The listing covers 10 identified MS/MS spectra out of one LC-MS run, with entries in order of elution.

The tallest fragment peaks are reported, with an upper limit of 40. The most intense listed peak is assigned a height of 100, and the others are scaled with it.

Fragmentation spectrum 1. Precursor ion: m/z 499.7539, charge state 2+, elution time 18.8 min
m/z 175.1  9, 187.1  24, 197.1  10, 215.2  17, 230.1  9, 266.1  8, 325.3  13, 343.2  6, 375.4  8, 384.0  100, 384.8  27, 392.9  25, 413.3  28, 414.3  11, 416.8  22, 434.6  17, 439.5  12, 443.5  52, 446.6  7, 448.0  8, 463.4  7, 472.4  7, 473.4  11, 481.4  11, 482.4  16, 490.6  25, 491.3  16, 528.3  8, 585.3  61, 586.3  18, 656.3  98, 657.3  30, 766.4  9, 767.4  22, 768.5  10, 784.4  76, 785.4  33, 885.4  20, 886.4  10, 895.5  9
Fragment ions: 175.1: y1 +R, 413.3: y3 +HT, 528.3: y4 +D, 585.3: y5 +G, 656.3: y6 +A, 784.4: y7 +Q, 392.9: y7^2+, 885.4: y8 +T, 443.5: y8^2+, 215.2: b2 +LT, 343.2: b3 +Q, 414.3: b4 +A, 586.3: b6 +GD, 766.4: y7-H2O, 767.4: y7-NH3, 384.0: y7-H2O^2+, 197.1: b2-H2O, 325.3: b3-H2O, 187.1: a2, 657.3: y6 13C, 768.5: y7-NH3 13C, 785.4: y7 13C, 886.4: y8 13C
Assignment: LTQAGDHTR, probability 99%
Elemental formula: C40H67N15O15
Error: -0.9 ppm
Bond coverage: 7 of 8
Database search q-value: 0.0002
Measured neutral mass: 997.493 Da

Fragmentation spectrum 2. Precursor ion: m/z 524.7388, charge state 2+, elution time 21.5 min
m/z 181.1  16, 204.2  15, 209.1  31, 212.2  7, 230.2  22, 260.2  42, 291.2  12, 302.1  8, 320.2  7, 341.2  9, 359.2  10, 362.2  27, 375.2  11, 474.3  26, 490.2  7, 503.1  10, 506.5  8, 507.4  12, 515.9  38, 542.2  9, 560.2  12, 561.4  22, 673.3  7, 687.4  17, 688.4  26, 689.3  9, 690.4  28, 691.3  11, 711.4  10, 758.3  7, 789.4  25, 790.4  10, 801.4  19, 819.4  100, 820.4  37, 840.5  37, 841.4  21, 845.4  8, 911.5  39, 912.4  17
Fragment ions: 204.2: y2 +GK, 291.2: y3 +S, 362.2: y4 +A, 711.4: y7 +SFD, 840.5: y8 +E, 911.5: y9 +A, 209.1: b2 +HA, 687.4: b6, 758.3: b7 +A, 845.4: b8 +S, 320.2: b3-H2O, 181.1: a2, 515.9: precursor-H2O^2+, 841.4: y8 13C, 912.4: y9 13C
Assignment: HAESFDASGK, probability 99%
Elemental formula: C44H65N13O17
Error: +0.9 ppm
Bond coverage: 6 of 9
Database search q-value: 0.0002
Measured neutral mass: 1047.463 Da

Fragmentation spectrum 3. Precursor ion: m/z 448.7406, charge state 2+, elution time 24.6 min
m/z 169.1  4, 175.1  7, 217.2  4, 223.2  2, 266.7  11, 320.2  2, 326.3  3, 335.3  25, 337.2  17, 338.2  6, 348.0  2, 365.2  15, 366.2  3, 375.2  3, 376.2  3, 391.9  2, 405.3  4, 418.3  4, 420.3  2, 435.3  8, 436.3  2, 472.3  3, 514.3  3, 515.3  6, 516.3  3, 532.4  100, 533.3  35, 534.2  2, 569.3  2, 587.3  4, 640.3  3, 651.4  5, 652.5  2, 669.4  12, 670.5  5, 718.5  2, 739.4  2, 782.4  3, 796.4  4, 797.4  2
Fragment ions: 175.1: y1 +R, 338.2: y2 +Y, 435.3: y3 +P, 532.4: y4 +P, 266.7: y4^2+, 669.4: y5 +H, 335.3: y5^2+, 782.4: y6 +I, 420.3: y7^2+ +G, 365.2: b4, 320.2: y2-H2O, 418.3: y3-NH3, 514.3: y4-H2O, 515.3: y4-NH3, 651.4: y5-H2O, 337.2: a4, 366.2: b4 13C, 436.3: y3 13C, 516.3: y4-NH3 13C, 533.3: y4 13C, 652.5: y5-H2O 13C, 670.5: y5 13C
Assignment: GGIHPPYR, probability 99%
Elemental formula: C41H61N13O10
Error: +0.2 ppm
Bond coverage: 7 of 7
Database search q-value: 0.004
Measured neutral mass: 895.467 Da

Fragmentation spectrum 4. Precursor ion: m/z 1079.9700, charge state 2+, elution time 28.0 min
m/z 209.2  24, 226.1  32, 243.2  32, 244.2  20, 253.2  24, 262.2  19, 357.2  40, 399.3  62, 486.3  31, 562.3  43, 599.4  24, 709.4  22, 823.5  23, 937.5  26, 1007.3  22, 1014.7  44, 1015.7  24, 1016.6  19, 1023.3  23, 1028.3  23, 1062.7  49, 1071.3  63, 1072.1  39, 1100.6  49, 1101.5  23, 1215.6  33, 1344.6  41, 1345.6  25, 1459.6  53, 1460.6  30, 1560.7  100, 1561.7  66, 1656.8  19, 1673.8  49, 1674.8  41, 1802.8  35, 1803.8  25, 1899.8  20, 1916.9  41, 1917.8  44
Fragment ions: 262.2: y2 +DK, 399.3: y3 +H, 562.3: y4 +Y, 709.4: y5 +F, 823.5: y6 +N, 937.5: y7 +N, 1100.6: y8 +Y, 1215.6: y9 +D, 1344.6: y10 +E, 1459.6: y11 +D, 1560.7: y12 +T, 1673.8: y13 +L, 1802.8: y14 +E, 1916.9: y15 +N, 1023.3: y16^2+ +K, 243.2: b2 +NK, 357.2: b3 +N, 486.3: b4 +E, 599.4: b5 +L, 1007.3: b16^2+, 1656.8: y13-NH3, 1899.8: y15-NH3, 226.1: b2-NH3, 1071.3: precursor-H2O^2+, 1101.5: y8 13C, 1345.6: y10 13C, 1460.6: y11 13C, 1561.7: y12 13C, 1674.8: y13 13C, 1803.8: y14 13C, 1917.8: y15 13C
Assignment: NKNELTDEDYNNFYHDK, probability 99%
Elemental formula: C93H131N25O35
Error: +0.7 ppm
Bond coverage: 16 of 16
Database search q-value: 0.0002
Measured neutral mass: 2157.925 Da

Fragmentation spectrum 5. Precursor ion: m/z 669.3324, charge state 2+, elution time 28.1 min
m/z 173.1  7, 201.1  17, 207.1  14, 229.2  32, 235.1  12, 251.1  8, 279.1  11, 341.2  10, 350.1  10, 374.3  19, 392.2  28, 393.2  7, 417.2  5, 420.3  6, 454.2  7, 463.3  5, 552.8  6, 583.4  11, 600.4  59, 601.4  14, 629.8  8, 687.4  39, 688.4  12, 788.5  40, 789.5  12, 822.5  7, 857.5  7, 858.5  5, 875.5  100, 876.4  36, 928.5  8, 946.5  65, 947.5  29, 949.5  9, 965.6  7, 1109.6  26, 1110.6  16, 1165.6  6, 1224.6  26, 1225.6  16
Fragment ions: 374.3: y3 +NLK, 600.4: y5 +PE, 687.4: y6 +S, 788.5: y7 +T, 875.5: y8 +S, 946.5: y9 +A, 1109.6: y10 +Y, 1224.6: y11 +D, 229.2: b2 +ID, 392.2: b3 +Y, 463.3: b4 +A, 583.4: y5-NH3, 857.5: y8-H2O, 928.5: y9-H2O, 201.1: a2, 393.2: b3 13C, 601.4: y5 13C, 688.4: y6 13C, 789.5: y7 13C, 876.4: y8 13C, 947.5: y9 13C, 1110.6: y10 13C, 1225.6: y11 13C
Assignment: IDYASTSPENLK, probability 99%
Elemental formula: C58H92N14O22
Error: -0.6 ppm
Bond coverage: 8 of 11
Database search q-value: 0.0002
Measured neutral mass: 1336.650 Da

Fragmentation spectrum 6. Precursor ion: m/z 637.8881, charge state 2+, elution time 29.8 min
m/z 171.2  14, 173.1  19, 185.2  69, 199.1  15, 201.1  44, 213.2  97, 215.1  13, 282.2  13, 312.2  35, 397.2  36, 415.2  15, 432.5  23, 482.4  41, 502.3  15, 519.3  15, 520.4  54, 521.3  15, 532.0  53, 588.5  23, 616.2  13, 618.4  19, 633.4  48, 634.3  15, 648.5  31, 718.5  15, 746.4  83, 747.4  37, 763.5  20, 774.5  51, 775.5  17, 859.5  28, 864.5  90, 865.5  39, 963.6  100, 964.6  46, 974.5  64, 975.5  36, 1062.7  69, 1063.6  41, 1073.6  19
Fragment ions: 520.4: y4, 648.5: y5 +K, 763.5: y6 +D, 864.5: y7 +T, 963.6: y8 +V, 482.4: y8^2+, 1062.7: y9 +V, 532.0: y9^2+, 588.5: y10^2+ +L, 213.2: b2 +VL, 312.2: b3 +V, 502.3: y4-H2O, 185.2: a2, 521.3: y4 13C, 865.5: y7 13C, 964.6: y8 13C, 1063.6: y9 13C
Assignment: VLVVTDKPLYK, probability 99%
Elemental formula: C61H103N13O16
Error: -2.3 ppm
Bond coverage: 7 of 10
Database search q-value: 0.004
Measured neutral mass: 1273.762 Da

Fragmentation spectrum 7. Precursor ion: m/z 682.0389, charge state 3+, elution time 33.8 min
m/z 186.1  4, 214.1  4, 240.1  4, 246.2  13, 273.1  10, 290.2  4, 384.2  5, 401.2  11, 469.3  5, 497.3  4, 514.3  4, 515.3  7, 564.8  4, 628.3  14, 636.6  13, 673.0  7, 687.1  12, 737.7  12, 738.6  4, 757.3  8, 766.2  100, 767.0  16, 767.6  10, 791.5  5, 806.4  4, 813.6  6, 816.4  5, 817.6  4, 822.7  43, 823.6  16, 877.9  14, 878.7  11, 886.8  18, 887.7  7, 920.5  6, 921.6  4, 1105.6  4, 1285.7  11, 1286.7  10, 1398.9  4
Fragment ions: 246.2: y2 +VK, 564.8: y10^2+, 636.6: y12^2+ +GS, 687.1: y13^2+ +T, 737.7: y14^2+ +T, 766.2: y15^2+ +G, 822.7: y16^2+ +L, 886.8: y17^2+ +Q, 273.1: b3 +SGQ, 401.2: b4 +Q, 514.3: b5 +L, 384.2: b4-NH3, 497.3: b5-NH3, 628.3: y18-H2O^3+ or y12-NH3^2+, 757.3: y15-H2O^2+ or y15-NH3^2+, 877.9: y17-H2O^2+ or y17-NH3^2+
Assignment: SGQQLGTTGSGLRLEALEVK, probability 90%
Elemental formula: C86H150N26O31
Error: -0.6 ppm
Bond coverage: 8 of 19
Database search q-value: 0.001
Measured neutral mass: 2043.095 Da

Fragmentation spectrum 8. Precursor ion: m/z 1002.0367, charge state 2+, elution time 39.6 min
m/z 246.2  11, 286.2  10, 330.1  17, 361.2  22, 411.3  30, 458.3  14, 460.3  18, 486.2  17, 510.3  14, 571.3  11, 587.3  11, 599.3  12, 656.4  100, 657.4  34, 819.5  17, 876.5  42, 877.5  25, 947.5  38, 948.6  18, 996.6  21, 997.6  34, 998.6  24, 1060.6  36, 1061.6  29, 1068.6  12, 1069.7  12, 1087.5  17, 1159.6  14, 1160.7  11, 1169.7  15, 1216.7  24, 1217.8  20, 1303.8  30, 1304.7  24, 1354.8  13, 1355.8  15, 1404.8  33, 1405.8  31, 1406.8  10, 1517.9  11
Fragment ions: 246.2: y2 +VK, 361.2: y3 +D, 460.3: y4 +V, 656.4: y6 +PV, 819.5: y7 +Y, 876.5: y8 +G, 947.5: y9 +A, 1060.6: y10 +L, 1159.6: y11 +V, 1216.7: y12 +G, 1303.8: y13 +S, 1404.8: y14 +T, 1517.9: y15 +L, 286.2: b3 +GVE, 486.2: b5 +EA, 599.3: b6 +L, 458.3: a5, 571.3: a6, 657.4: y6 13C, 877.5: y8 13C, 948.6: y9 13C, 1061.6: y10 13C, 1160.7: y11 13C, 1217.8: y12 13C, 1304.7: y13 13C, 1405.8: y14 13C
Assignment: GVEEALTSGVLAGYPVVDVK, probability 99%
Elemental formula: C90H147N21O30
Error: -1.7 ppm
Bond coverage: 14 of 19
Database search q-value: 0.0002
Measured neutral mass: 2002.059 Da

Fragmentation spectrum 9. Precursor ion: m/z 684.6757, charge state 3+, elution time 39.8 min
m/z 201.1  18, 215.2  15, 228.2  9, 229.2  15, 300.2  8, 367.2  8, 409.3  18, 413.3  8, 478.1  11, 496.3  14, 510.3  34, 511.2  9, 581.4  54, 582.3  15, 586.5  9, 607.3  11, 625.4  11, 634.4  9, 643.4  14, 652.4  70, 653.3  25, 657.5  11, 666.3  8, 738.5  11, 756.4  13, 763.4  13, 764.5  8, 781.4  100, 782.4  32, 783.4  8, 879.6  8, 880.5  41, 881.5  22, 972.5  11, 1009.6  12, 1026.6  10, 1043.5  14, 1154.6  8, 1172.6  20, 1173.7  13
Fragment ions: 409.3: y3 +YAR, 510.3: y4 +T, 581.4: y5 +A, 652.4: y6 +A, 781.4: y7 +E, 880.5: y8 +V, 1009.6: y9 +E, 300.2: b3 +ELG, 413.3: b4 +L, 643.4: b6 +TE, 756.4: b7 +I, 972.5: b9 +TD, 1043.5: b10 +A, 1172.6: b11 +E, 228.2: y2-H2O, 229.2: y2-NH3, 634.4: y6-H2O, 625.4: b6-H2O, 738.5: b7-H2O, 215.2: a2, 496.3: b5-H2O or y9-H2O^2+, 511.2: y4 13C, 582.3: y5 13C, 653.3: y6 13C, 782.4: y7 13C, 881.5: y8 13C, 1173.7: b11 13C
Assignment: ELGLTEITDAEVEAATYAR, probability 99%
Elemental formula: C88H142N22O34
Error: -0.3 ppm
Bond coverage: 12 of 18
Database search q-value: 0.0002
Measured neutral mass: 2051.005 Da

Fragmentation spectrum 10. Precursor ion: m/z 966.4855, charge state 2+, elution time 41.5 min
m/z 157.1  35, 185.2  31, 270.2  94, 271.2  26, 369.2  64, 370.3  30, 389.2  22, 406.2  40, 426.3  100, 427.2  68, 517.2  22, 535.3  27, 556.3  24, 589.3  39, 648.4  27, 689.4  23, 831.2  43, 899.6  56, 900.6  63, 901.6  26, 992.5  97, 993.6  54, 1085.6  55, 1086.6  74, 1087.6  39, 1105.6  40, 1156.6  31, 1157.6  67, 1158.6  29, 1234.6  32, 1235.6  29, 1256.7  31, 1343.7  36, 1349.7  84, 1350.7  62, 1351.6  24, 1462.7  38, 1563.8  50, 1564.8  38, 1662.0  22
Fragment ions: 406.2: y4, 535.3: y5 +E, 648.4: y6 +L, 992.5: y9 +SQE, 1105.6: y10 +I, 1234.6: y11 +E, 1349.7: y12 +D, 1462.7: y13 +I, 1563.8: y14 +T, 831.2: y15^2+ +P, 185.2: b2 +AL, 369.2: b4 +SP, 389.2: y4-NH3, 517.2: y5-H2O, 157.1: a2, 993.6: y9 13C, 1235.6: y11 13C, 1350.7: y12 13C, 1564.8: y14 13C
Assignment: ALSPTIDEISQELEAGMK, probability 99%
Elemental formula: C82H138N20O31S
Error: +0.4 ppm
Bond coverage: 11 of 17
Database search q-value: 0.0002
Measured neutral mass: 1930.956 Da

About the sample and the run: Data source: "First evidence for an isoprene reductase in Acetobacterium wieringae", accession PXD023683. The sample: organism: enrichment culture (Acetobacterium wieringae and Comamonas sp.); material: cells; medium: H2/bicarbonate minimal medium; treatment: no isoprene; time: 10 days. Peptides were generated by digestion with trypsin. MS instrument: Orbitrap Fusion Lumos | fragmentation: HCD. MS2 resolution: low (0.5 m/z tolerance).